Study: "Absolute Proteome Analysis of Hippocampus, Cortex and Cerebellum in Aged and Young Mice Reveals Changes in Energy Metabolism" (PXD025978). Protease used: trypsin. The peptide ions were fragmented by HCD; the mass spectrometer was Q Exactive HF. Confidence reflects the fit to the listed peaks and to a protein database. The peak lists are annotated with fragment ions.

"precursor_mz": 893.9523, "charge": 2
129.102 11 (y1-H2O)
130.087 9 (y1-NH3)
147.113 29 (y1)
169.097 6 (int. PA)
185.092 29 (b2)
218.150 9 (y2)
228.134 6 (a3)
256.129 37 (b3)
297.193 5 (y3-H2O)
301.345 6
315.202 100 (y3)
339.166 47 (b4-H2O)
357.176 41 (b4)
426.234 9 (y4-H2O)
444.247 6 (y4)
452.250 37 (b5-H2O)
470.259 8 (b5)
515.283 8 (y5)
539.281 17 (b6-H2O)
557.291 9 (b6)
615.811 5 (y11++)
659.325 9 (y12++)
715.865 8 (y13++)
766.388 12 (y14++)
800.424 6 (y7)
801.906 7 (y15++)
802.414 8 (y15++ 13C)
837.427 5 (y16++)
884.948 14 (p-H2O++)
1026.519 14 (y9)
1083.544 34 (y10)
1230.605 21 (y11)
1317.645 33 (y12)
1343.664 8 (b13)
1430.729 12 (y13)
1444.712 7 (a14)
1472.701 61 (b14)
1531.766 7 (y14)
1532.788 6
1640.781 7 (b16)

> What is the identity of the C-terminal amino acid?
Lysine [K].

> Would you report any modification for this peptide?
Yes: acetylation on the N-terminus.

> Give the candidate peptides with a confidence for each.
[+42.0106]-AAATLSFGPEREAEPAK
Estimated probability: 99%

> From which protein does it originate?
Nischarin (Nisch, Q80TM9), residues 2 to 18.